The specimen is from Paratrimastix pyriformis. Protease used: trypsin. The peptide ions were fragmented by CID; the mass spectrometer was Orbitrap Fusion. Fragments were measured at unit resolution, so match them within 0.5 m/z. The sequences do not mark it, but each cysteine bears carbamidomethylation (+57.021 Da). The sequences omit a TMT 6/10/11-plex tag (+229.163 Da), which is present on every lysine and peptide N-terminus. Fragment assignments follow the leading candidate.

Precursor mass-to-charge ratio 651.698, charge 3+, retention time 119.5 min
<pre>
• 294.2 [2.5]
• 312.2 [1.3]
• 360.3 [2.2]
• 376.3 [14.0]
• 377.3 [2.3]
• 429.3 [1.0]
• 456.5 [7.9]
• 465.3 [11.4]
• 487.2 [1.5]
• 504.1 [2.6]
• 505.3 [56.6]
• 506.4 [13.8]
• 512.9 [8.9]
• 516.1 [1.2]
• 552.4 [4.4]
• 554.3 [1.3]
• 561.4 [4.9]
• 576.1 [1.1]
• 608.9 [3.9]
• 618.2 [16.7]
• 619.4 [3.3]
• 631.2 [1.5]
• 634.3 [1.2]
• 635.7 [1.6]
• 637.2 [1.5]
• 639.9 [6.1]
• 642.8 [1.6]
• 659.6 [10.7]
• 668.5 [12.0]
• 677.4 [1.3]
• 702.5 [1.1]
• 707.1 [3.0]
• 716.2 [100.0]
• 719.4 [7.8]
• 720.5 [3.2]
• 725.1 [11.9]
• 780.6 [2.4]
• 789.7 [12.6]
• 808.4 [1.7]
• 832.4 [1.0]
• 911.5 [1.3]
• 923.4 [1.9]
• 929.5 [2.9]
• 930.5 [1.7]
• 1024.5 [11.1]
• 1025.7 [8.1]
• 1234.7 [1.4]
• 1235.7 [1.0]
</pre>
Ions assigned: 360.3 [y4++]; 376.3 [y1]; 377.3 [y1 iso1]; 429.3 [b2]; 456.5 [y6-H2O++]; 465.3 [y6++]; 505.3 [y2]; 506.4 [y2 iso1]; 512.9 [b7++]; 552.4 [b8-H2O++]; 561.4 [b8++]; 608.9 [b9-H2O++]; 618.2 [y3 or b9++]; 659.6 [b10-H2O++]; 668.5 [b10++]; 677.4 [b4]; 716.2 [b11-H2O++]; 719.4 [y4]; 720.5 [y4 iso1]; 725.1 [b11++]; 780.6 [b12-H2O++]; 789.7 [b12++]; 923.4 [b6]; 929.5 [y6]; 930.5 [y6 iso1]; 1024.5 [b7]; 1025.7 [b7 iso1]
Candidate: AQFTMDTPLTIEK, 99%
Calculated mass: 1952.0694 Da
Intensity explained: 90%
Cleavages seen: 9 of 12
Protein: Xanthine dehydrogenase (PAPYR_7178, A0ABQ8UI25)
Species: Paratrimastix pyriformis
Observed mass: 1952.072 Da